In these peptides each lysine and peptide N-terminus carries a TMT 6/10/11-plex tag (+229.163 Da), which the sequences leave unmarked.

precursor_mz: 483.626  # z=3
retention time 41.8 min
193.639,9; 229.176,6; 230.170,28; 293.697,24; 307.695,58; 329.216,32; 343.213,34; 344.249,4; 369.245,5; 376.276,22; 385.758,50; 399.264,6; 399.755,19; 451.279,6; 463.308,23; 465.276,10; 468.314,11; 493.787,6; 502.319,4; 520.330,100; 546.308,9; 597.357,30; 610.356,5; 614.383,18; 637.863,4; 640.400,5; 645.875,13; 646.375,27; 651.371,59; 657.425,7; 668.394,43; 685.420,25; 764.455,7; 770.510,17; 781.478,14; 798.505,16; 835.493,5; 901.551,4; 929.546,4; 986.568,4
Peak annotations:
ion	m/z
y3	520.33
y4	651.37
b3++	307.70
b4-NH3	668.39
b4++	343.21
b3-NH3	597.36
tag ion	230.17
b4	685.42
y2	463.31
y1	376.28
b5++	399.76
b3	614.38
a5	770.51
b5	798.51
b5-NH3	781.48
b2-NH3	468.31
b6++	465.28
b1++	193.64
y5	764.46
a4	657.43
b7++	493.79
y6	835.49
a6	901.55
b6	929.55
y3-H2O	502.32
b7	986.57
Best candidate: RVEAIMGSK
Match probability: 0.99
Modifications: only the fixed ones | Molecular formula: C57[13C]8H115N15[15N]2O17S | Share of listed intensity explained: 75% | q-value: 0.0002 | Residues whose order the peaks leave open: V2-E3

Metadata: This sample is of Drosophila melanogaster origin. The sample: run type: fraction series; strain: w1118; material: thorax (skeletal muscle), male; mixed conditions: age 1 week and 8 weeks; fraction: 2. Cleavage enzyme: trypsin. Peptides were fragmented with HCD and the spectra were recorded on Orbitrap Fusion.